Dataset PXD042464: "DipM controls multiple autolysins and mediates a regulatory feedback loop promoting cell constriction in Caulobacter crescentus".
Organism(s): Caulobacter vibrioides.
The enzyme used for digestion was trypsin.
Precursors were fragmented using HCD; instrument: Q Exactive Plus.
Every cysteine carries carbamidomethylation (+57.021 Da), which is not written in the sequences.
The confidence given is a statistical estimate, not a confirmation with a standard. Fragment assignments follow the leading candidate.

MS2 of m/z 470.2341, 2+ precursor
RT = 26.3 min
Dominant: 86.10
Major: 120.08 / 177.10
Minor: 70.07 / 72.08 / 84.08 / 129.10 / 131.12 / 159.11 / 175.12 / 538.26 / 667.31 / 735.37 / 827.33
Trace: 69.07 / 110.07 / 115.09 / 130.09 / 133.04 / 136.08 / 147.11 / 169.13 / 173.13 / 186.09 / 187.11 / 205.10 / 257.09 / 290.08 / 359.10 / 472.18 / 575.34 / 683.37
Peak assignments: 147.11 (y1 +K) | 575.34 (y5) | 735.37 (y6 +C) | 205.10 (b2 +GF) | 129.10 (y1-H2O) | 130.09 (y1-NH3) | 177.10 (a2) | 290.08 (int(CE)) | 72.08 (imm(V)) | 84.08 (imm(K-NH3)) | 86.10 (imm(L/I)) | 120.08 (imm(F)) | 133.04 (imm(C(cam)))
Possible identities:
- GFCESIVK - probable, 90%
Mods: only the fixed ones; Theoretical neutral mass: 938.4532 Da; Mass error: +0.5 ppm; Bond coverage: 3 of 7; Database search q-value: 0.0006; Protein match: Glycosyltransferase (CCNA_00466, A0A0H3C5G9); Residues: 23-30; Organism: Caulobacter vibrioides; Residues whose order the peaks leave open: G1-F2, E4-V7